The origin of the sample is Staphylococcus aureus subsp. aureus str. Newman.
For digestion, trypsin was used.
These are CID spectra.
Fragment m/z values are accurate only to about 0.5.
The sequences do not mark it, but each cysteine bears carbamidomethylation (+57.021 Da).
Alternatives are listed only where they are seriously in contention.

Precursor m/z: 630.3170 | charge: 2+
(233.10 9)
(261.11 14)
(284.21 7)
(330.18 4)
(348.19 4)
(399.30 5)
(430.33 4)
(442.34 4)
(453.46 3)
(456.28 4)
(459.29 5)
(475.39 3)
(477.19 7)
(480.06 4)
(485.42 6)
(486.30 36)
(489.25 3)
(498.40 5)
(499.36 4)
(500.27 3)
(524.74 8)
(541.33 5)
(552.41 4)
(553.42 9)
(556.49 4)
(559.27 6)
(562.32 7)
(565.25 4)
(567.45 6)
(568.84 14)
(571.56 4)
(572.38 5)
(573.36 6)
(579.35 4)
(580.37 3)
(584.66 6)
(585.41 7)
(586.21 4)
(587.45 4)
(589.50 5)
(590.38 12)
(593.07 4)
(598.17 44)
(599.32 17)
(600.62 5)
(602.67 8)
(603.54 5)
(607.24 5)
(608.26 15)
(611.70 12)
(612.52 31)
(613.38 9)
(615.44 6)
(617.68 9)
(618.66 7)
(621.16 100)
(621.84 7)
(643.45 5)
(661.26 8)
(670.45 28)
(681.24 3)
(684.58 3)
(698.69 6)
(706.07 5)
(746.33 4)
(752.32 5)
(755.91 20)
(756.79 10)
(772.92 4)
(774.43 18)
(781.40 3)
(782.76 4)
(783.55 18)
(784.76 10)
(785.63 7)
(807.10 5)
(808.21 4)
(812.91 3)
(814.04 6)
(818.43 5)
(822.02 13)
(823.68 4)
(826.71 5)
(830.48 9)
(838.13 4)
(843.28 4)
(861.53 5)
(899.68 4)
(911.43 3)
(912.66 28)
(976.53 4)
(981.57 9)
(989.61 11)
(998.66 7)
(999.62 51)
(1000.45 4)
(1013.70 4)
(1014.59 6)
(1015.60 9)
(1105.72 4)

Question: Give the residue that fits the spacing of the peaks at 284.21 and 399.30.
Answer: Spacing 115.09 -> aspartate (D), residue mass 115.03.

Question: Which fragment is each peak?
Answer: 233.10 is a2 | 261.11 is b2 | 284.21 is y2 | 330.18 is b3-18 | 348.19 is b3 | 399.30 is y3 | 459.29 is b4-18 | 477.19 is b4 | 486.30 is y4 | 572.38 is b5-18 | 590.38 is b5 | 621.16 is precursor-18(2+) | 643.45 is b6-18 | 670.45 is y6 | 774.43 is b7 | 783.55 is y7 | 861.53 is b8 | 912.66 is y8 | 976.53 is b9 | 981.57 is y9-18 | 999.62 is y9 | 1000.45 is y9 iso1

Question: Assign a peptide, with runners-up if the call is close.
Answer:
#1 M(ox)LSEIAISDEK(+8) (confident, 99%)

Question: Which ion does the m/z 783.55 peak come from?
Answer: m/z: 783.55 | Ion: y7 | Description: the last 7 residues (IAISDEK), charge 1+

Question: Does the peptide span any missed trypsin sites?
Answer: No.

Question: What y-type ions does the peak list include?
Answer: y2, y3, y4, y6, y7, y8 and y9.

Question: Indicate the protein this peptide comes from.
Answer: Large ribosomal subunit protein bL20 (rplT, A6QHL2), residues 94 to 104.